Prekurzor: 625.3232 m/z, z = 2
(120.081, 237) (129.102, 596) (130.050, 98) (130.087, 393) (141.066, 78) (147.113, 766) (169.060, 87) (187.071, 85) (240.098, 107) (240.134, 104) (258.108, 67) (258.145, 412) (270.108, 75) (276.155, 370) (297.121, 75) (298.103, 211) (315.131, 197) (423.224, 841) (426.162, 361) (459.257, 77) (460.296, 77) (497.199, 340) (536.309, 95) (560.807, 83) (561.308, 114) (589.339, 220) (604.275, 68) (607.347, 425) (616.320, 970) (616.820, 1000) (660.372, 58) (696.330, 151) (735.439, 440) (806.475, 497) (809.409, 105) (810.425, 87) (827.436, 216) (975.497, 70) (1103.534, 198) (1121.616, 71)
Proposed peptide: EGEQAKALFEK - tentative; or EGEQAKAIFEK - tentative
Mass alone cannot separate the I and L versions.
Observed mass: 1248.632 Da
Labelled peaks (first sequence): Imm-F = 120.081, y1-H2O = 129.102, y1-NH3 = 130.087, y1 = 147.113, b2-H2O = 169.060, b2 = 187.071, int(EQ-H2O) = 240.098, int(EQ) = 258.108, y2-H2O = 258.145, y2 = 276.155, int(GEQ-H2O) = 297.121, b3-H2O = 298.103, int(GEQ) = 315.131, y3 = 423.224, b4-H2O = 426.162, y8-NH3^2 = 459.257, b5-H2O = 497.199, y4 = 536.309, y10^2 = 560.807, y10^2 13C = 561.308, y5-H2O = 589.339, y5 = 607.347, p-H2O^2 = 616.320, p-NH3^2 = 616.820, b7-H2O = 696.330, y6 = 735.439, y7 = 806.475, b8-H2O = 809.409, b8 = 827.436, b10 = 1103.534

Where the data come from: Source organism: Homo sapiens. Proteins were digested with trypsin. The spectra were recorded with HCD fragmentation.